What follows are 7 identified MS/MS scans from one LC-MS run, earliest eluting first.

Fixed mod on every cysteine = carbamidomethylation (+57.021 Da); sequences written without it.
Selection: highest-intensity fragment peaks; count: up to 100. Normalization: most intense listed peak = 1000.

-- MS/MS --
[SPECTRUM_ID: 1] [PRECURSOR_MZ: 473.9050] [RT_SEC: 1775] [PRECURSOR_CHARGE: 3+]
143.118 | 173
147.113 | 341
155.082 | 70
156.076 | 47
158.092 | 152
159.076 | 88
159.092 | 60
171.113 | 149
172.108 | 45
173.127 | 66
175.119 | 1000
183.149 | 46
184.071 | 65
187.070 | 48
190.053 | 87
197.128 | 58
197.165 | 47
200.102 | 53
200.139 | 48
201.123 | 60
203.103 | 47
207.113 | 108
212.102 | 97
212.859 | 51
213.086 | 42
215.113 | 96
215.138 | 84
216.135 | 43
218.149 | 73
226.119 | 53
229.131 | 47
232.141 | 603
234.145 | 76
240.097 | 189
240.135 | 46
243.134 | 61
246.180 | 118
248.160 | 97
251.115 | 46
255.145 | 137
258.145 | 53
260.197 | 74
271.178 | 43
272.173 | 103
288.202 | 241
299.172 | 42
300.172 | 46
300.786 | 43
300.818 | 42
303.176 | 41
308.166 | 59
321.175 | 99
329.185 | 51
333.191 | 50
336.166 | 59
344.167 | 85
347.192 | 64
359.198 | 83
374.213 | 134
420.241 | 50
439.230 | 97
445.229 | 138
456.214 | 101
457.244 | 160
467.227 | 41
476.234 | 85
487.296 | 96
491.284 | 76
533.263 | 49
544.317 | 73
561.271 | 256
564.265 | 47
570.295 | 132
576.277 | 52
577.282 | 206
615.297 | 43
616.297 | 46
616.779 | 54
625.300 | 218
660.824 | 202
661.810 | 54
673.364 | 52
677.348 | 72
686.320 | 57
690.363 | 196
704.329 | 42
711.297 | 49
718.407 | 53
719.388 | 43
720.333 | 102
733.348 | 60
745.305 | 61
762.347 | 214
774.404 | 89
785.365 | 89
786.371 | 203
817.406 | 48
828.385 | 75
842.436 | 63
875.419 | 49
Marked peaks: 175.12 (y1 +R), 720.33 (y6), 467.23 (y8++ +GR), 561.27 (y10++ +ST), 625.30 (y11++ +Q), 660.82 (y12++ +A), 171.11 (b2 +VA), 299.17 (b3 +Q), 158.09 (y1-NH3), 616.30 (y11-H2O++), 564.27 (b11-NH3++), 143.12 (a2), 271.18 (a3)
Candidate: VAQSTGRPEMSTR, very strong
PTMs: none
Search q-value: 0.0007
Order taken from the database: S4-T5, G6-R7, P8-T12

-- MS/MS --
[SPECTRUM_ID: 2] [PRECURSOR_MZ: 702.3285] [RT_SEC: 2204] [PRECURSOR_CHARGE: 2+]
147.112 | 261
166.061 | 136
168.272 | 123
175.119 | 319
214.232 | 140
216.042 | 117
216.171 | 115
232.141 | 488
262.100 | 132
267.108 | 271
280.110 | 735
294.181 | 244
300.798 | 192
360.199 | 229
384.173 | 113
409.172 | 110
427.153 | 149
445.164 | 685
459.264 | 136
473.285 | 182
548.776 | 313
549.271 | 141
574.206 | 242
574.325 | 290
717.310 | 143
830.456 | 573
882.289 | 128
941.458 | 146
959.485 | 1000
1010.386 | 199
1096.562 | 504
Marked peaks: 175.12 (y1 +R), 232.14 (y2 +G), 360.20 (y3 +Q), 473.29 (y4 +L), 574.33 (y5 +T), 830.46 (y7 +QQ), 959.49 (y8 +E), 1096.56 (y9 +H), 548.78 (y9++), 445.16 (b3 +CFH), 574.21 (b4 +E), 427.15 (b3-H2O), 280.11 (a2), 267.11 (int. HE)
Candidate: CFHEQQTLQGR, very strong
PTMs: only the fixed ones
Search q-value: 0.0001
Order taken from the database: C1-F2

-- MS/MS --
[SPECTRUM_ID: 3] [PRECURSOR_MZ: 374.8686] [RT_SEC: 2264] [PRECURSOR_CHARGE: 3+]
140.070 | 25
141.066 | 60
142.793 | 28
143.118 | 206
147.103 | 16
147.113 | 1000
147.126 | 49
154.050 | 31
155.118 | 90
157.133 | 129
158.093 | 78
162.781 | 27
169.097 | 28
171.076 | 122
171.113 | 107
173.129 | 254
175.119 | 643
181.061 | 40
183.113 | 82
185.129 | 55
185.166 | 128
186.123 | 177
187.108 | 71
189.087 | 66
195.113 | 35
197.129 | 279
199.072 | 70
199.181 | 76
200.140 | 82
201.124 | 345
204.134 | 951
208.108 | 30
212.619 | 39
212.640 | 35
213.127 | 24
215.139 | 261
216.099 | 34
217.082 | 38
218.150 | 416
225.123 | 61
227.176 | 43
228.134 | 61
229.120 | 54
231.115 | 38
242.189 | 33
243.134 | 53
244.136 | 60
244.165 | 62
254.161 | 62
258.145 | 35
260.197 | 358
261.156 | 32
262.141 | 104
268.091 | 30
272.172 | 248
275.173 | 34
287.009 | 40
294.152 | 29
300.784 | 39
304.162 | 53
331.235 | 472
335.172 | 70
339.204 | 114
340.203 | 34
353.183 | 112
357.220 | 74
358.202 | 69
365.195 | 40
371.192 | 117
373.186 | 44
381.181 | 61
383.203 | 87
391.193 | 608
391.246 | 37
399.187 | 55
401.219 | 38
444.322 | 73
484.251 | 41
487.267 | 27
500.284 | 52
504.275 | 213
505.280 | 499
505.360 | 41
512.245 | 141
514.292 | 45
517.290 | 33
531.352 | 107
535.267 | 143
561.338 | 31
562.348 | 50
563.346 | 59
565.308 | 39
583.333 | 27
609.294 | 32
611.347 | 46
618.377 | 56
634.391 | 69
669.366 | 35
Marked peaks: 175.12 (y1 +R), 272.17 (y2 +P), 401.22 (y3 +E), 514.29 (y4 +L), 611.35 (y5 +P), 254.16 (b2 +RP), 383.20 (b3 +E), 512.25 (b4 +E), 609.29 (b5 +P), 158.09 (y1-NH3), 365.20 (b3-H2O), 353.18 (b6-NH3++), 484.25 (a4)
Candidate: RPEEPLEPR, strong
PTMs: none
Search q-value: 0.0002
Order taken from the database: R1-P2

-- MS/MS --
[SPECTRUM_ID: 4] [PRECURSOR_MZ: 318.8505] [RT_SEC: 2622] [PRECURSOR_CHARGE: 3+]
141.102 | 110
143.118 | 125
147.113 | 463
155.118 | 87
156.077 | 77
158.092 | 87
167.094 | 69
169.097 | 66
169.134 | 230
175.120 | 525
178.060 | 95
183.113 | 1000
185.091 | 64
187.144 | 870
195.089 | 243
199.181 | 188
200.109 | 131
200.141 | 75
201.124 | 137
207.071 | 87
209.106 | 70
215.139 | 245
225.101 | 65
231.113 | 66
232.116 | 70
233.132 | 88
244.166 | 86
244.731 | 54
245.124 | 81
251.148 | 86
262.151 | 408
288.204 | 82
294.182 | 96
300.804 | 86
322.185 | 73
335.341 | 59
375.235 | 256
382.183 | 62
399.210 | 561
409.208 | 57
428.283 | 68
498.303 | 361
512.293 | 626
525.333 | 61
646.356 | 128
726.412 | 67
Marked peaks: 175.12 (y1 +R), 262.15 (y2 +S), 399.21 (y3 +H), 200.11 (y3++), 512.29 (y4 +I), 158.09 (y1-NH3), 245.12 (y2-NH3), 382.18 (y3-NH3), 201.12 (a2)
Candidate: EVTLIHSR, very strong
PTMs: none
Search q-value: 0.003
Order taken from the database: E1-L4

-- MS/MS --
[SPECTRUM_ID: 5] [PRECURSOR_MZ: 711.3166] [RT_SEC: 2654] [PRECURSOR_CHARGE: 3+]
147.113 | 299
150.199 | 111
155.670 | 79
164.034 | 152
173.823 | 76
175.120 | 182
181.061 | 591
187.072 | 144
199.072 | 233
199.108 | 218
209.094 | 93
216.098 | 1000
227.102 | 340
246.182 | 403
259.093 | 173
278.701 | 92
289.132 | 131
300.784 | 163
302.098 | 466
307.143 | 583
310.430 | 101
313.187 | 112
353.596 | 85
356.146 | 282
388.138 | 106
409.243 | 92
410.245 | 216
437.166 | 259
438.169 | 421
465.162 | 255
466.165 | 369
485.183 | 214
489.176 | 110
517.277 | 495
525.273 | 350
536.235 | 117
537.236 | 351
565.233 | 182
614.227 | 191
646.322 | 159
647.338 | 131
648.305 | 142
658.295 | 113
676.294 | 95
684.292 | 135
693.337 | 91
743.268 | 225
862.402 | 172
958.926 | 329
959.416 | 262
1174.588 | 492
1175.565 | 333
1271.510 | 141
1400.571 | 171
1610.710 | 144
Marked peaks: 147.11 (y1 +K), 307.14 (y2 +C), 517.28 (y4 +PI), 646.32 (y5 +E), 862.40 (y7 +TD), 1174.59 (y10 +PSK), 958.93 (y16++), 216.10 (b2 +SQ), 289.13 (y2-H2O), 199.07 (b2-NH3), 313.19 (int. PSK), 356.15 (int. PEE), 388.14 (int. EEE), 614.23 (int. PEEEE), 743.27 (int. PEEEEE)
Candidate: SQPEEEEEPSKTDEPICK, strong
PTMs: only the fixed ones
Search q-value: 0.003
Order taken from the database: S1-Q2, P3-E8, P9-K11, T12-D13, P15-I16

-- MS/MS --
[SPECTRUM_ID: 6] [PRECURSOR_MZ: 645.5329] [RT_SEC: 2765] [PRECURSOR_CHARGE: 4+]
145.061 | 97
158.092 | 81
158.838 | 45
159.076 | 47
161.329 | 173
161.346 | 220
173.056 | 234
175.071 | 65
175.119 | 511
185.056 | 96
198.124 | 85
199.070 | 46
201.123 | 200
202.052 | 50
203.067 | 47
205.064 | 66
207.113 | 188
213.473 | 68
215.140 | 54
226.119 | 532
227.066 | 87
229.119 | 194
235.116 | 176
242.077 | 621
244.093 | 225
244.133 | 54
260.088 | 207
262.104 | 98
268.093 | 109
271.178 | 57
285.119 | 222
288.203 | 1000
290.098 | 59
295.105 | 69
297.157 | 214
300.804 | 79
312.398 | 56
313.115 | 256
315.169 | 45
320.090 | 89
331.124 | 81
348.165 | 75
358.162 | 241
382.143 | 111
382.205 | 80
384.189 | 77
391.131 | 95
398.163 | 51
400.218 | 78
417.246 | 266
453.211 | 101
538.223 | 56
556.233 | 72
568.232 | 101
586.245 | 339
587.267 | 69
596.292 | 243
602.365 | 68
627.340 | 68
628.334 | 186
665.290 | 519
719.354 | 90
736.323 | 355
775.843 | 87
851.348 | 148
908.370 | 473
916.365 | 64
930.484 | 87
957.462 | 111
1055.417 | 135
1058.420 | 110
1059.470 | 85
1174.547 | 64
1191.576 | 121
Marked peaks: 262.10 (y2 +EN), 719.35 (y6), 957.46 (y8 +TH), 1191.58 (y10 +PH), 596.29 (y10++), 775.84 (y13++ +EDD), 173.06 (b2 +GD), 260.09 (b3 +S), 331.12 (b4 +A), 556.23 (b6 +PQ), 916.37 (b10), 244.09 (y2-H2O), 1174.55 (y10-NH3), 242.08 (b3-H2O), 313.12 (b4-H2O), 538.22 (b6-H2O), 145.06 (a2), 290.10 (int. SSD), 297.16 (int. APQ), 358.16 (int. DLE), 384.19 (int. SAPQ), 586.25 (int. PQASSD)
Candidate: GDSAPQASSDLEDDPHTHTKEVEN, strong
PTMs: none
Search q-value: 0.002
Order taken from the database: G1-D2, P5-Q6, A7-D10, E12-D14, P15-H16, T17-H18, T19-V22, E23-N24

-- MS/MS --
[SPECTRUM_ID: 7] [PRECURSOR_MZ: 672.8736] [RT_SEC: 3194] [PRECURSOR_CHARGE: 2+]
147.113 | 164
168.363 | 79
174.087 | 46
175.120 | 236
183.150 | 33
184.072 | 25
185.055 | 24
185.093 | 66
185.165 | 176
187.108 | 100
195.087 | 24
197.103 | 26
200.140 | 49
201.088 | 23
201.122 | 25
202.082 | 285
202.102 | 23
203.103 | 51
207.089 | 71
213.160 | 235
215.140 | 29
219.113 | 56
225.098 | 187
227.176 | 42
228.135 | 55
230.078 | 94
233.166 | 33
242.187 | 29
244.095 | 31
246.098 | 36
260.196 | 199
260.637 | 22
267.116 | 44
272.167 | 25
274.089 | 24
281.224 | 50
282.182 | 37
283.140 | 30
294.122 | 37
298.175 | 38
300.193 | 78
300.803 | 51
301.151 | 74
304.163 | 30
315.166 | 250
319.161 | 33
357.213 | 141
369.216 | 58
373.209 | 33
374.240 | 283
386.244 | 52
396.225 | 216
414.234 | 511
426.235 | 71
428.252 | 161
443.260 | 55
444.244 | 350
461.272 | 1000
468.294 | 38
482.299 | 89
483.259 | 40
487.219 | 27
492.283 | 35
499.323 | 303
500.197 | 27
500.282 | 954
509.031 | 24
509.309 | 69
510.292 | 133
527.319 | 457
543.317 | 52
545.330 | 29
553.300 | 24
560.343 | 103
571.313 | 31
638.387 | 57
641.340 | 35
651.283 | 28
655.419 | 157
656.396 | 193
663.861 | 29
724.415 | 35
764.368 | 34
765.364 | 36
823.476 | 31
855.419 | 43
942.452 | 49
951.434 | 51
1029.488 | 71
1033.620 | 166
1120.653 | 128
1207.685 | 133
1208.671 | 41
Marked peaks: 175.12 (y1 +R), 468.29 (y4 +PVP), 724.42 (y6 +QQ), 823.48 (y7 +V), 1033.62 (y9 +PL), 1120.65 (y10 +S), 1207.69 (y11 +S), 225.10 (b2 +HS), 207.09 (b2-H2O), 294.12 (b3-H2O), 197.10 (a2)
Candidate: HSSPLVQQPVPR, strong
PTMs: none
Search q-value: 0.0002
Order taken from the database: P4-L5, P9-P11
Apparently also in the isolation window: TTLSSSSTGSAFAK, 2+, precursor 672.83. Ions: 147.11 (y1), 203.10 (b2), 765.36 (b8), 855.42 (y9), 942.45 (y10), 1029.49 (y11)

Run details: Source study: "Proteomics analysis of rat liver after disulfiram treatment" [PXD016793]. The sample was sourced from Rattus norvegicus. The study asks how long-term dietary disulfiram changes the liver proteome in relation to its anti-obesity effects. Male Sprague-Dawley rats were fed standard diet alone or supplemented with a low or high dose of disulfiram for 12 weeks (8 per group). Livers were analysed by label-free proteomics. Sample conditions: strain: Sprague-Dawley; material: liver; treatment: disulfiram; dose: 100 mg/kg body weight; medium: standard diet; time: 12 weeks. The proteins had been digested by trypsin. Note that the data were acquired on Q Exactive with HCD fragmentation.